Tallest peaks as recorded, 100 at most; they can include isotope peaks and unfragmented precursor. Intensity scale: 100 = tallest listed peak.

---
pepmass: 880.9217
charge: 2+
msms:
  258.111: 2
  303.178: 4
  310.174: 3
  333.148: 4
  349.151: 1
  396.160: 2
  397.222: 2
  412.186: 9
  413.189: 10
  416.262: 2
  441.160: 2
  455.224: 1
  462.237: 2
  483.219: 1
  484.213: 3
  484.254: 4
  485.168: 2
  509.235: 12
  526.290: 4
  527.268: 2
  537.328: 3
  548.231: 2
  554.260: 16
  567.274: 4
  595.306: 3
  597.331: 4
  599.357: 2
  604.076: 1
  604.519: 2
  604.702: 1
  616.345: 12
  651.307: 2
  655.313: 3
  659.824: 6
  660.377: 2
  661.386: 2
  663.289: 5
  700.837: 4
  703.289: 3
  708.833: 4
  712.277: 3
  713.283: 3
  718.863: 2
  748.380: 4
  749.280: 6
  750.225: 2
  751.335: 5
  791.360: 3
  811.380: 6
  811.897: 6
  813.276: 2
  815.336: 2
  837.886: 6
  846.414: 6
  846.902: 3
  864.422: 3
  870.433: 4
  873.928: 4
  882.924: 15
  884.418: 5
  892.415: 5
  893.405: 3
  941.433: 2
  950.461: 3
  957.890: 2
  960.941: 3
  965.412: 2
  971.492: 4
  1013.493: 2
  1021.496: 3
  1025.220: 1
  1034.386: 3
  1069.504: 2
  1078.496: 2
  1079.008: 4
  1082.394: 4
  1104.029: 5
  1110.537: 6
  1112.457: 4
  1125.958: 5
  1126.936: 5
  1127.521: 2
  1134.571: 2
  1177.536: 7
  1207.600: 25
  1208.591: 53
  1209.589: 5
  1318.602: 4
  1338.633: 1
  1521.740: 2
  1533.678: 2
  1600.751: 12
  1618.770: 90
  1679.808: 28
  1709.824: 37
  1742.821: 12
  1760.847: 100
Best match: AAPGQEPPEHMAELQR - 0.99
Monoisotopic mass: 1759.8312 Da
Matched intensity: 45%
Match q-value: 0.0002
Residues whose order the peaks leave open: G4-E6, E9-M11, A12-E13, Q15-R16
Annotation: y2 +QR at 303.178, y3 +L at 416.262, y5 +AE at 616.345, y8 +EHM at 1013.493, y9 +P at 1110.537, y10 +P at 1207.600, y13 +GQE at 1521.740, y14 +P at 1618.770, b6 at 554.260, b7 +P at 651.307, b8 +P at 748.380, y10-H2O 2+ at 595.306, y11-H2O at 1318.602, y11-H2O 2+ at 659.824, y14-H2O at 1600.751, b11-H2O at 1127.521, precursor at 1760.847, int(PGQE) at 412.186, int(PGQEP) at 509.235

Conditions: The analysed material came from Homo sapiens. Digested with trypsin. Mass spectrometer used: timsTOF Pro. The peak lists were processed by MaxQuant, which moves fragments of known charge to their 1+ m/z.